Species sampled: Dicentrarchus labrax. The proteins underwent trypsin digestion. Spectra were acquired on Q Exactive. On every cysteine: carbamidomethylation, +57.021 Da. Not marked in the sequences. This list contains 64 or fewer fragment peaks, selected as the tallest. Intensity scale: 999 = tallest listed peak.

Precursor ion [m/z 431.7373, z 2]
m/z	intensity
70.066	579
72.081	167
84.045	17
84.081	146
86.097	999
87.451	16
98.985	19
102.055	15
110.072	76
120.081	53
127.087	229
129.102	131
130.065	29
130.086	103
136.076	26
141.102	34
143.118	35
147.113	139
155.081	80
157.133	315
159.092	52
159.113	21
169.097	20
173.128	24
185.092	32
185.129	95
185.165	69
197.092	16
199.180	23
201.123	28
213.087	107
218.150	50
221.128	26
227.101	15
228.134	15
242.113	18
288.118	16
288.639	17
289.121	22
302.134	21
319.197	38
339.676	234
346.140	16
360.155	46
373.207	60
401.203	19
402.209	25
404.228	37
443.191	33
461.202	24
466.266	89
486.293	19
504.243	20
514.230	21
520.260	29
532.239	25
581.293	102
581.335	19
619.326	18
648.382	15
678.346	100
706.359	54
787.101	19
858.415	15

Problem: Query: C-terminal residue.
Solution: Lysine (K).

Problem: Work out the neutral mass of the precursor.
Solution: That works out to 861.460 Da: (m/z − 1.00728) × 2.

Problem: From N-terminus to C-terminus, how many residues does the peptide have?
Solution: 8 residues.

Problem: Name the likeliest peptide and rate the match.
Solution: LAPDFTAK
Confidence: very strong, 99%

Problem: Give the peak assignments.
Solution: 147.113: y1 | 218.150: y2 | 319.197: y3 | 466.266: y4 | 581.293: y5 | 678.346: y6 | 339.676: y6^2 | 185.129: b2 | 129.102: y1-18 | 130.086: y1-17 | 201.123: y2-17 | 157.133: a2 | 141.102: int(AP-28) | 169.097: int(AP) | 185.092: int(PD-28) | 213.087: int(PD) | 360.155: int(PDF) | 461.202: int(PDFT) | 532.239: int(PDFTA) | 70.066: imm(P) | 84.081: imm(K-17) | 86.097: imm(L/I) | 120.081: imm(F)

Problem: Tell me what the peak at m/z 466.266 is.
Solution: m/z 466.266: y4, the last 4 residues (FTAK), charge 1+.

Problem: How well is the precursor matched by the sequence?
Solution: The computed m/z is 431.7371; the error is therefore +0.5 ppm.

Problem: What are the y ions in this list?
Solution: y1, y2, y3, y4, y5 and y6.

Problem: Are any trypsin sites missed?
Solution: No site was missed.